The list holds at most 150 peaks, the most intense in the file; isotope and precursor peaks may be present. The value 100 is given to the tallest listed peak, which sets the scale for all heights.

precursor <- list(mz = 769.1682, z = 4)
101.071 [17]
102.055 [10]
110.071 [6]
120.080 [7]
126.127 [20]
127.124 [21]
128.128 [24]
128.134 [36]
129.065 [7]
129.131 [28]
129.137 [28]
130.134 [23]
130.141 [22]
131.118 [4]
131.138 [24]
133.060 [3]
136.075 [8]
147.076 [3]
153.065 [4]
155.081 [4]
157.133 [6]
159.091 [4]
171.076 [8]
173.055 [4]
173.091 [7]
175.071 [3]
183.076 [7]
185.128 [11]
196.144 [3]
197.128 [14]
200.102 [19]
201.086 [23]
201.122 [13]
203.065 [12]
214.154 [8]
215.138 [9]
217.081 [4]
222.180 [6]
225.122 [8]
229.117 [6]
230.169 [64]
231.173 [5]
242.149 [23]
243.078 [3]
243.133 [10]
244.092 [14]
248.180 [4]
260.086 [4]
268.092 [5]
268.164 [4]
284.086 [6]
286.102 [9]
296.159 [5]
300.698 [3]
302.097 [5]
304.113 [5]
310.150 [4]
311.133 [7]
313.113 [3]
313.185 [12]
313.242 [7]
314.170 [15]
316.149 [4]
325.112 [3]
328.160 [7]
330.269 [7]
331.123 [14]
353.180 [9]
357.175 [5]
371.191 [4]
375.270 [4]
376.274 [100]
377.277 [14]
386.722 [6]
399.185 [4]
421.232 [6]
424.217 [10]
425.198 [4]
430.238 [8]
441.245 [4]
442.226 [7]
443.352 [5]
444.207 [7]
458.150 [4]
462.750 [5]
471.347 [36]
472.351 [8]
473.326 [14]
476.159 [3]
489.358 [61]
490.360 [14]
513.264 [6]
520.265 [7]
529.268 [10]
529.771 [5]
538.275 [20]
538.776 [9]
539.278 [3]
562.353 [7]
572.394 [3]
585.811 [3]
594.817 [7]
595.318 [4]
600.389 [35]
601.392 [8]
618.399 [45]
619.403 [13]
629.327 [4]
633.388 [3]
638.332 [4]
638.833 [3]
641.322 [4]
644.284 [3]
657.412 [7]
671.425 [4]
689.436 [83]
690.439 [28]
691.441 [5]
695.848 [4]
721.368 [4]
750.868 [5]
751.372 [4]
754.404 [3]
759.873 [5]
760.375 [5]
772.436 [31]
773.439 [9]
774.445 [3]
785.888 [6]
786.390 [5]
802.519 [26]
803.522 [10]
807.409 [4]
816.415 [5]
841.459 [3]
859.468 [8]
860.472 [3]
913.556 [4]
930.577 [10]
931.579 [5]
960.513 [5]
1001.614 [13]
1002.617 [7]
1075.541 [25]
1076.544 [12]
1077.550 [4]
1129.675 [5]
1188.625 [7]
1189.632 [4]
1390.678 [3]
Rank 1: K(+229.16)LEGDSTDLSDQIAELQAQIAELK(+229.16) (confident, 98%)
PTMs: a TMT 6/10/11-plex tag on K1 and a TMT 6/10/11-plex tag on K24 | Backbone bonds with an ion: 20 of 23 | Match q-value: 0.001 | From protein: Myosin-9 (Myh9, Q8VDD5) | Species: Mus musculus | Precursor neutral mass: 3072.644 Da | Order not fixed by the main ion series: K1-L2, A14-L16
Annotated peaks:
y1: 376.274
y4: 689.436
tag ion: 230.169
y2: 489.358
y3: 618.399
tag reporter: 128.134
b2: 471.347
b3: 600.389
b5: 772.436
tag reporter: 129.137
y4 13C: 690.439
tag reporter: 129.131
y5: 802.519
b8: 1075.541
tag reporter: 128.128
tag reporter: 131.138
int AE: 201.086
tag reporter: 130.134
int QI: 242.149
tag reporter: 130.141
tag reporter: 127.124
tag reporter: 126.127
b8²⁺: 538.275
int QA: 200.102
imm Q: 101.071
int IAE: 314.170
y1 13C: 377.277
int DQ: 244.092
int SDQ: 331.123
y2 13C: 490.360
y7: 1001.614
y3 13C: 619.403
int LS: 201.122
b8 13C: 1076.544
int QIA: 313.185
int DS: 203.065
int IA: 185.128
y5 13C: 803.522
b8-H2O²⁺: 529.268
imm E: 102.055
int LE: 243.133
y6: 930.577
b5 13C: 773.439
int DST-H2O: 286.102
b8²⁺ 13C: 538.776
int ELQ-H2O: 353.180
int LE-CO: 215.138
b2 13C: 472.351
b6²⁺: 430.238
int LE-H2O: 225.122
b6: 859.468
int QI-CO: 214.154
b3 13C: 601.392
int AE-CO: 173.091
b9²⁺: 594.817
int QIAE: 442.226
int AE-H2O: 183.076
a1: 330.269
int LSDQ: 444.207
b4: 657.412
y7 13C: 1002.617
int QAQ: 328.160
b9: 1188.625
int EGD-H2O: 284.086
int DL: 229.117
b5²⁺: 386.722
int IA-CO: 157.133
b6-H2O²⁺: 421.232
int DQI: 357.175
y4 13C2: 691.441
int IAE-H2O: 296.159
b7: 960.513
a2: 443.352
b8-H2O²⁺ 13C: 529.771
int DST: 304.113
b12²⁺ 13C: 760.375
tag ion 13C: 231.173
b13²⁺: 816.415
y6 13C: 931.579
y8: 1129.675
b12-H2O²⁺: 750.868
b12²⁺: 759.873
int EGD: 302.097
int GDS: 260.086
int TD: 217.081
b12-H2O²⁺ 13C: 751.372
int GD: 173.055
b10-H2O²⁺: 629.327
b13-H2O²⁺: 807.409
b8 13C2: 1077.550
int ELQ: 371.191
int DLS: 316.149
y6-NH3: 913.556
b9²⁺ 13C: 595.318
b11²⁺: 695.848
b9 13C: 1189.632
int LQAQ: 441.245
b10²⁺: 638.332
y4-H2O: 671.425
a3: 572.394
b8²⁺ 13C2: 539.278
b6-H2O: 841.459
b11: 1390.678
b3²⁺: 300.698
b10²⁺ 13C: 638.833
int SDQ-H2O: 313.113
b9-H2O²⁺: 585.811
b6 13C: 860.472
int DS-CO: 175.071
b5 13C2: 774.445

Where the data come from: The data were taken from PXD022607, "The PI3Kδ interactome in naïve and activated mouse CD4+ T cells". This sample is of Mus musculus origin. For digestion, trypsin was used. How were the spectra acquired? On Q Exactive Plus, using HCD.